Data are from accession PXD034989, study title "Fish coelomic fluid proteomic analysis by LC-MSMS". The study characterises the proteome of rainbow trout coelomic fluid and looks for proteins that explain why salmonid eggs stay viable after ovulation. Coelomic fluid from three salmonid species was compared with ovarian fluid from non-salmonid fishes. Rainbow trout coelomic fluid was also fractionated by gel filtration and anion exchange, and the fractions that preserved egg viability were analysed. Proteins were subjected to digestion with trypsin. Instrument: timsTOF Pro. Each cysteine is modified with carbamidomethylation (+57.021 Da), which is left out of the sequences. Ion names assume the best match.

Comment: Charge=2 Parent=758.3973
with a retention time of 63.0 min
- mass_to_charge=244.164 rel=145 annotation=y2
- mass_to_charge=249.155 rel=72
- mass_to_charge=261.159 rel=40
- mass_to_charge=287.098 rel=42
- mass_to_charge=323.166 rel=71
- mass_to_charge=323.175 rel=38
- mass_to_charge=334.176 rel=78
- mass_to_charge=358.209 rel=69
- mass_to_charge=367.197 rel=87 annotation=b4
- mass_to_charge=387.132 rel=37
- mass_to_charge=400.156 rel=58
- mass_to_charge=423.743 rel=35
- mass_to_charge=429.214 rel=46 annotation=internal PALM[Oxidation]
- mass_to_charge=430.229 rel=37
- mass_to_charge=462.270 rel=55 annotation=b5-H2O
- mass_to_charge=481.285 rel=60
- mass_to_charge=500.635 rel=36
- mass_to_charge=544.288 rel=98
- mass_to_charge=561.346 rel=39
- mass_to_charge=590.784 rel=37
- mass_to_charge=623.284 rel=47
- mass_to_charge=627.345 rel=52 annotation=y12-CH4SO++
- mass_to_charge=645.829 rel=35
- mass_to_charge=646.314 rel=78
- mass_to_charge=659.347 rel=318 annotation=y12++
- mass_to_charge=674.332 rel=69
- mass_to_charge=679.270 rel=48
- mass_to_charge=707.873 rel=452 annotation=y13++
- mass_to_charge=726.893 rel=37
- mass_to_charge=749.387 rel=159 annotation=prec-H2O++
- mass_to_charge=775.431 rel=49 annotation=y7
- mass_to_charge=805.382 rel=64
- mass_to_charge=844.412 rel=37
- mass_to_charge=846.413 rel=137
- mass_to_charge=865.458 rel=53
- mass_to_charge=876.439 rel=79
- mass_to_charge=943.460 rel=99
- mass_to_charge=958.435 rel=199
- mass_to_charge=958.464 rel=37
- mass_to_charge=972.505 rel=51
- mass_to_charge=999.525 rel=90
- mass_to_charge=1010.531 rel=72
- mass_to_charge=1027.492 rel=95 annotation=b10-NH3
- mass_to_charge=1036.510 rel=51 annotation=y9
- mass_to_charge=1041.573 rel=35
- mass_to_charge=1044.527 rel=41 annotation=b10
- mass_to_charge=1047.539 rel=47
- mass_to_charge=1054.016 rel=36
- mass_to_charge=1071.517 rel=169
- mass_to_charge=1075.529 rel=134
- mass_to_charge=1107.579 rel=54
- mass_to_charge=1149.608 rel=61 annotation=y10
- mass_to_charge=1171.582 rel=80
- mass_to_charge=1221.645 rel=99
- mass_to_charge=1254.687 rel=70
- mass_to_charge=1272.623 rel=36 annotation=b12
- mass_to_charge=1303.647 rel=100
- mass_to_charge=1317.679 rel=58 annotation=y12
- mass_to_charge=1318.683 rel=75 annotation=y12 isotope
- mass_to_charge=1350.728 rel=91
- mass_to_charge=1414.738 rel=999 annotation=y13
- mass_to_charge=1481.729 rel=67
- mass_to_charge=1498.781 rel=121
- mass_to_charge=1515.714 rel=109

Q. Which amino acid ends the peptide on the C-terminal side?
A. Lysine, symbol K.

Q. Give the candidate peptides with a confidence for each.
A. TPPALM[Oxidation]NGFVLDPK - 99%

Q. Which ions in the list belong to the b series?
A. b4, b10 and b12.